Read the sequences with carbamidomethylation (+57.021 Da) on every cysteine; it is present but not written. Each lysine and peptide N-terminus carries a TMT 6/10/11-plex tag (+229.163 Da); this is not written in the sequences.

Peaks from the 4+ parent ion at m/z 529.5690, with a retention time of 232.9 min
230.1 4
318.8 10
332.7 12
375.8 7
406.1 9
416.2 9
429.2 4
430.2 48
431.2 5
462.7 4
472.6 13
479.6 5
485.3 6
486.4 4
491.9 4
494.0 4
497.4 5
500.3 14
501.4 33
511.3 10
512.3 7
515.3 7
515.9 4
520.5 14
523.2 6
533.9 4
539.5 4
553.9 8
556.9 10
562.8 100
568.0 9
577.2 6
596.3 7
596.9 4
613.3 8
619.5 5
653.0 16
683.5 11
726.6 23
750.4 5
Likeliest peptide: AEPHFLSILQHLLLVR
Confidence: near certain, 99%
Formula: C97[13C]4H164N25[15N]O23
Backbone bonds with an ion: 7 of 15
Neutral mass: 2114.247 Da
Peak labels: 332.7 [b_4 2+] | 406.1 [b_5 2+] | 430.2 [b_2] | 431.2 [b_2 isotope] | 500.3 [y_4] | 553.9 [b_8-H2O 2+] | 562.8 [b_8 2+ or y_14 3+] | 613.3 [y_5] | 619.5 [b_9 2+] | 653.0 [y_11 2+] | 683.5 [b_10 2+] | 726.6 [y_12 2+] | 750.4 [y_6]

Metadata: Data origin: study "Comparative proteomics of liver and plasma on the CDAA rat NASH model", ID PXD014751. Material from Rattus norvegicus was analysed. Experimental condition: strain: Han Wistar (RjHan:WI); time: 12 weeks on diet; diet: CDAA and CSAA animals mixed in one TMT plex. The peptides result from digestion with trypsin. How were the spectra acquired? On Orbitrap Fusion Lumos, using CID. Fragment m/z values are accurate only to about 0.5.